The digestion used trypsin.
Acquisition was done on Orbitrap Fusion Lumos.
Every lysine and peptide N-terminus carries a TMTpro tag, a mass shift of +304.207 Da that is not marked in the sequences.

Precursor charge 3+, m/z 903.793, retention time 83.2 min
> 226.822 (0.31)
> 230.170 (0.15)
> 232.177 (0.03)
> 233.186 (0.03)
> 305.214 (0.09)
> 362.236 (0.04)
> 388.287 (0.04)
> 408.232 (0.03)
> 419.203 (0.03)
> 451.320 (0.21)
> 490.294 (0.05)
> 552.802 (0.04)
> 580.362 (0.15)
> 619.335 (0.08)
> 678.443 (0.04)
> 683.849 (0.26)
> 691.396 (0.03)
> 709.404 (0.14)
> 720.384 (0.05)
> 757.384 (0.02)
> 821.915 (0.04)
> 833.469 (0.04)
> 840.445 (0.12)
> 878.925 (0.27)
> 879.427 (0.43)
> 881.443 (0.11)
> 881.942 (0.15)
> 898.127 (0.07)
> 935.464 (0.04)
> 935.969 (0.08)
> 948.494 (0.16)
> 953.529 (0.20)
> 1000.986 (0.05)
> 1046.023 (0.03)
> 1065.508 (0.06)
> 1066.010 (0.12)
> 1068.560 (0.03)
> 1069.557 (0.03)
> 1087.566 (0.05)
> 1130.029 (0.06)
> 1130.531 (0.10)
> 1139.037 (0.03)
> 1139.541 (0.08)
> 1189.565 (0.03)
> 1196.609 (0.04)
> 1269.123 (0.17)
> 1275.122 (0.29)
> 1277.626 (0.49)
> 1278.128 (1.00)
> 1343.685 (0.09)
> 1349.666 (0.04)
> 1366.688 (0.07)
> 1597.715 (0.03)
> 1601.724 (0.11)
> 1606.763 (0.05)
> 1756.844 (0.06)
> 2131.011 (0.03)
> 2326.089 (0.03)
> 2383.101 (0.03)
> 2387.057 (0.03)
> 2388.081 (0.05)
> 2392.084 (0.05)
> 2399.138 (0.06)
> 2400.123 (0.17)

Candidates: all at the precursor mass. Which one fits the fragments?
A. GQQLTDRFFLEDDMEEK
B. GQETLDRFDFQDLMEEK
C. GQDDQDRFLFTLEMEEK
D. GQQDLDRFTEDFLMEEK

B, sequence GQETLDRFDFQDLMEEK. b and y ions with a match: 12 for A, 26 for B, 10 for C and 13 for D.

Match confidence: almost certain, 99%
Peak identities: tag ion (305.214), b1 (362.236), internal DRF (419.203), y1 (451.320), b2 (490.294), b7++ (552.802), y2 (580.362), b3 (619.335), b9++ (683.849), y3-H2O (691.396), y3 (709.404), b4 (720.384), b10++ (757.384), b5 (833.469), y4 (840.445), b12++ (878.925), b12++ iso1 (879.427), y11++ (881.443), y11++ iso1 (881.942), b13++ (935.464), b13++ iso1 (935.969), b6 (948.494), y5 (953.529), b14++ (1000.986), y14++ (1046.023), b15++ (1065.508), b15++ iso1 (1066.010), y6 (1068.560), y6 iso1 (1069.557), b7-NH3 (1087.566), b16++ (1130.029), b16++ iso1 (1130.531), y7 (1196.609), y8 (1343.685), b9-NH3 (1349.666), b9 (1366.688), b12 (1756.844)